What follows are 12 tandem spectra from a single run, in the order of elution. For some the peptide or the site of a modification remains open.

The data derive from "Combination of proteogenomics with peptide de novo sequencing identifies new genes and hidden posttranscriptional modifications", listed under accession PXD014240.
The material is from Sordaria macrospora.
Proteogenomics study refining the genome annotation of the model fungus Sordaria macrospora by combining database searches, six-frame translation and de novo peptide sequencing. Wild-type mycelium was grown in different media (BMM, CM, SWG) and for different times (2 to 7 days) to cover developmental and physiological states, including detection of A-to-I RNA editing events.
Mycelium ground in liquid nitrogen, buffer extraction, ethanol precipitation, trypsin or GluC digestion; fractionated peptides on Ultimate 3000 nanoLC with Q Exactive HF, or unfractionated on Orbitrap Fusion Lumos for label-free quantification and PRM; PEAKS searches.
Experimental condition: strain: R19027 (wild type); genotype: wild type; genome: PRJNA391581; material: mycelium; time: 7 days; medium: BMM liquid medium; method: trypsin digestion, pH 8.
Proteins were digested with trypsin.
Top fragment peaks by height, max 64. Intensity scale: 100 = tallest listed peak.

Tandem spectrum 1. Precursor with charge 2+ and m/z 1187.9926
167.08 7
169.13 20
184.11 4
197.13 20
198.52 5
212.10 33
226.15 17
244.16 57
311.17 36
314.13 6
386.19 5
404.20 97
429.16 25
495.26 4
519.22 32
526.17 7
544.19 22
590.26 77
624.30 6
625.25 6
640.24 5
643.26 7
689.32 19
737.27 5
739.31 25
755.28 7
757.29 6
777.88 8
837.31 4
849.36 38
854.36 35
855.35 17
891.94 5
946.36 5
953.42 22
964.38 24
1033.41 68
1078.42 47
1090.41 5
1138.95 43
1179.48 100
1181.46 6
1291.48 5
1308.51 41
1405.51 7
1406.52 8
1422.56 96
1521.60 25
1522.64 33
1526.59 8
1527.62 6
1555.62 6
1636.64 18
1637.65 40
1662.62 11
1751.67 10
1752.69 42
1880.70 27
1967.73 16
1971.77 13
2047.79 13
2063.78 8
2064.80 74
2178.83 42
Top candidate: no peptide assigned

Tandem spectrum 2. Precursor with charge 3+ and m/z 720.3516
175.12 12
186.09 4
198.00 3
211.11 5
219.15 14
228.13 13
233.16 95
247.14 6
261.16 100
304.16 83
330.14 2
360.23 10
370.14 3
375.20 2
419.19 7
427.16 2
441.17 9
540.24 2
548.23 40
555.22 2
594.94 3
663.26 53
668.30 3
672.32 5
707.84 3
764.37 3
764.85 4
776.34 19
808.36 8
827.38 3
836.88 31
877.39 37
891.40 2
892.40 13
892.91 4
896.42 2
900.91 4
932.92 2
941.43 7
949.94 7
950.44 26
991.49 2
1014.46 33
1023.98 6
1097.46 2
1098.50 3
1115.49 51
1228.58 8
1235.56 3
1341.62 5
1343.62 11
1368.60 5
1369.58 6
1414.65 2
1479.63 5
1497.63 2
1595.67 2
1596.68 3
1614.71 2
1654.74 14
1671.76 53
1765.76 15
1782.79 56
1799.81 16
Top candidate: unknown

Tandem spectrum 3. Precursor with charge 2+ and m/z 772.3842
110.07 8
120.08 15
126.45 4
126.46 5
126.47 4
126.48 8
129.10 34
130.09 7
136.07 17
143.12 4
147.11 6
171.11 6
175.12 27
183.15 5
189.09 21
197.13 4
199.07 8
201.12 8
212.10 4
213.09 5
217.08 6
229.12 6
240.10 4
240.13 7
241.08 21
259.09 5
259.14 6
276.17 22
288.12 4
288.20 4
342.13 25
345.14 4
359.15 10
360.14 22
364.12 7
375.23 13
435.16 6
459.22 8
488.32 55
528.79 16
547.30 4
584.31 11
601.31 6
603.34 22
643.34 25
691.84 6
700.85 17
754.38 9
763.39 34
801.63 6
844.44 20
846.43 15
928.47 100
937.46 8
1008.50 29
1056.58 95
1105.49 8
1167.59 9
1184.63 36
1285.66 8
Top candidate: unknown

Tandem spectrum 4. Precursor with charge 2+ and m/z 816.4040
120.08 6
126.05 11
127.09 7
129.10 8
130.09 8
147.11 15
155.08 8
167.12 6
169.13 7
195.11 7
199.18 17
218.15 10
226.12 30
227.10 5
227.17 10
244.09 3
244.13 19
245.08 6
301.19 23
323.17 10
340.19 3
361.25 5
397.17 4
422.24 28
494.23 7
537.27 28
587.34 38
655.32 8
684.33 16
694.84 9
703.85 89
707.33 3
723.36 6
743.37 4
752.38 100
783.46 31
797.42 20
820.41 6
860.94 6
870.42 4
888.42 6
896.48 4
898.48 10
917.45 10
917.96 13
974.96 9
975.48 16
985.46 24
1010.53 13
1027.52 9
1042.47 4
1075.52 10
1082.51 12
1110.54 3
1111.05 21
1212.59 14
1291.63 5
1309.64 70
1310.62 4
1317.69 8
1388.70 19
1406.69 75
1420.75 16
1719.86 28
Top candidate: no peptide assigned

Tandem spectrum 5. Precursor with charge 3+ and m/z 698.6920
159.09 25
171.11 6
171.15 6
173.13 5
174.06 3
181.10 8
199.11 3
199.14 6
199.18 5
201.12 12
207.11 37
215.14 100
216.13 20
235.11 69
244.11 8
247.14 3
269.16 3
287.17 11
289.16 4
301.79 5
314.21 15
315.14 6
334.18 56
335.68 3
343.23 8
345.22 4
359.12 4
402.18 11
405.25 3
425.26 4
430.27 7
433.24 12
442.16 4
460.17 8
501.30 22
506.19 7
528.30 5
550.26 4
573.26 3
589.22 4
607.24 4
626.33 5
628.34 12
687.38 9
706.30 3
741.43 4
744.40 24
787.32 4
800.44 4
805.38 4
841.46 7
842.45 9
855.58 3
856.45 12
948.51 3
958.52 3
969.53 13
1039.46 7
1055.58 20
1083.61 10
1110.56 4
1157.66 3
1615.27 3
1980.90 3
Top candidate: unidentified

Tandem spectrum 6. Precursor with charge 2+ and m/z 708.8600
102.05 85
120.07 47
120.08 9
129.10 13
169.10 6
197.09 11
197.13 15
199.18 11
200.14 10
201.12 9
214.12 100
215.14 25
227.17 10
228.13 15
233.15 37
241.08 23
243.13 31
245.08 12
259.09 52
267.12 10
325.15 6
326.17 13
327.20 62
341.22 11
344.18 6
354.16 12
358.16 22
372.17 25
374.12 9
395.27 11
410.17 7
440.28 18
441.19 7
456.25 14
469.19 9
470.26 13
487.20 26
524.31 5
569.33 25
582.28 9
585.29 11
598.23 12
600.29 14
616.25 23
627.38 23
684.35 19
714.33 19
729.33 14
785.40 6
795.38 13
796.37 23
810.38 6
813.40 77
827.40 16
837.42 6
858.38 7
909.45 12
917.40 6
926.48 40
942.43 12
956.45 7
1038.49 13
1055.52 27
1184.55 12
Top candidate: no confident match

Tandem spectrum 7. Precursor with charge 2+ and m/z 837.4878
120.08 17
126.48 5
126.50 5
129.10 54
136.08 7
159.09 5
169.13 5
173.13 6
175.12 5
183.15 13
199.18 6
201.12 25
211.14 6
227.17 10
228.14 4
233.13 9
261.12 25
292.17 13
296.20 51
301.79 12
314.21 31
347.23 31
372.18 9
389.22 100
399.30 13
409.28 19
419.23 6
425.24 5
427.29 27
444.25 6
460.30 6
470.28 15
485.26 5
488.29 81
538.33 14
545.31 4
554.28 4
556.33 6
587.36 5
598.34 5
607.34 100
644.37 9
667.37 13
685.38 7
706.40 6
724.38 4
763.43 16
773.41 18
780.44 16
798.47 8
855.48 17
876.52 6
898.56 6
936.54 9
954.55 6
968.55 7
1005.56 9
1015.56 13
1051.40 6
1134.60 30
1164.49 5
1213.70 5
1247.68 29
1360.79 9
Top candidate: no reliable match

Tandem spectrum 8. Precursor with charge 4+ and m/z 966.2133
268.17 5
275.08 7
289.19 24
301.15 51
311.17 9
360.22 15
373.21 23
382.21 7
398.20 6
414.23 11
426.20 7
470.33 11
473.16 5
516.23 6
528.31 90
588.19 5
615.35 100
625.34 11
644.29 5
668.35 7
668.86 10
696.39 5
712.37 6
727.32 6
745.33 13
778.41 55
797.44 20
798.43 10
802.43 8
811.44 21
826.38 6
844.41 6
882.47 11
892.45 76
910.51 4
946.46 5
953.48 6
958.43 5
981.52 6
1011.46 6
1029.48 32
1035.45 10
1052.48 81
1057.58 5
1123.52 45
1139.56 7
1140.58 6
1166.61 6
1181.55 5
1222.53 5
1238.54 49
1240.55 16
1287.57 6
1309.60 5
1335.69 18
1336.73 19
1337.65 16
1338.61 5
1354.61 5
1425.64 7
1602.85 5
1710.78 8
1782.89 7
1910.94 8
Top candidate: not identified
Some peaks fit a peptide that may have been co-isolated: TQALDDTVNAAVSVGIHFAVAAGNDNADAC[+57.0215]NYSPAAAAK (4+), giving 289.19 is y3; 301.15 is b3; 360.22 is y4; 414.23 is b4; 528.31 is y6; 615.35 is y7; 644.29 is b6; 745.33 is b7; 778.41 is y8; 844.41 is b8; 892.45 is y9; 1029.48 is b10; 1052.48 is y10; 1123.52 is y11

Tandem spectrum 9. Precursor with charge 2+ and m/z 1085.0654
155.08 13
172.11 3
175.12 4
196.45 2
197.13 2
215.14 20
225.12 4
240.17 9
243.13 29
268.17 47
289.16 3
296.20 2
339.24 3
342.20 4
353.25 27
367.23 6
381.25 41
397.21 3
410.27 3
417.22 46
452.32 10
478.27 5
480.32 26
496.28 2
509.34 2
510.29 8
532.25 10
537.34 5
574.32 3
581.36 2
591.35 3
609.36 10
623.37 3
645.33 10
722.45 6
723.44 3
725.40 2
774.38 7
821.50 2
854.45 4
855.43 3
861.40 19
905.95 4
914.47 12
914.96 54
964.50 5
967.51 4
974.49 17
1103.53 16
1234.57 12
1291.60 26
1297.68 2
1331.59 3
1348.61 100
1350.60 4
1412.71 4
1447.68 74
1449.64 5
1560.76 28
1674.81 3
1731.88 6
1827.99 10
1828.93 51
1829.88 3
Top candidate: no reliable match

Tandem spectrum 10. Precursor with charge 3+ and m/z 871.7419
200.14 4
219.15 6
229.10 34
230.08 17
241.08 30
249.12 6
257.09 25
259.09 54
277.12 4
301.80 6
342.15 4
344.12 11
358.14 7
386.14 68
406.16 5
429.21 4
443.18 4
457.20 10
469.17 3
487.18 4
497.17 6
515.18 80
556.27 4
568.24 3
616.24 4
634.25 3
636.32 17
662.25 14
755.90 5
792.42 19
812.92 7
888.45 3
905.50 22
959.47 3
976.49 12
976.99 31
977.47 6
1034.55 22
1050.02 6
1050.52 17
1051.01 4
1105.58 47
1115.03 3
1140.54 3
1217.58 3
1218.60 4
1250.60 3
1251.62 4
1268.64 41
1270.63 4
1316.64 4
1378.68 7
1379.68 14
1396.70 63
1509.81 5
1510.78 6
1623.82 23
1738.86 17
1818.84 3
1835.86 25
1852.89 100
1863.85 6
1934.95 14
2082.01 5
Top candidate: no confident match

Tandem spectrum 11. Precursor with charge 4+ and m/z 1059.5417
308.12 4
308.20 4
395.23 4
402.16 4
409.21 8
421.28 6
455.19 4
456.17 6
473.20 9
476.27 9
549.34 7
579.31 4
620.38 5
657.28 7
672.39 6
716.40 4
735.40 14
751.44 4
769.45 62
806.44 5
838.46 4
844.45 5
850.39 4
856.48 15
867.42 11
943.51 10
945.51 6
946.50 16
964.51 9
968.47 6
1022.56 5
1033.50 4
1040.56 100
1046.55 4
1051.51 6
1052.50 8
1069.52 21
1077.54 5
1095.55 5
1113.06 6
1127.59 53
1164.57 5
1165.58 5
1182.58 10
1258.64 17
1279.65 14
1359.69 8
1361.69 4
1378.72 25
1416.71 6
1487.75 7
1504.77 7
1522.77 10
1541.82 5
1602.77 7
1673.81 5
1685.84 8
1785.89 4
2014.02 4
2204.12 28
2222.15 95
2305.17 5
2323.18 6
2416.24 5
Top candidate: none found

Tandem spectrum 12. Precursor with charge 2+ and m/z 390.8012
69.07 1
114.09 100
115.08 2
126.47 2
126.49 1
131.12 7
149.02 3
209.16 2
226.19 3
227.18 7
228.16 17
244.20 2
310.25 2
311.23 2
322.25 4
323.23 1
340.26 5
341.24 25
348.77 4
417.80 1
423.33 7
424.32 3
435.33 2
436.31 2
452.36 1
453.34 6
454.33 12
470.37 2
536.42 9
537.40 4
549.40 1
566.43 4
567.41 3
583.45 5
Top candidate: unidentified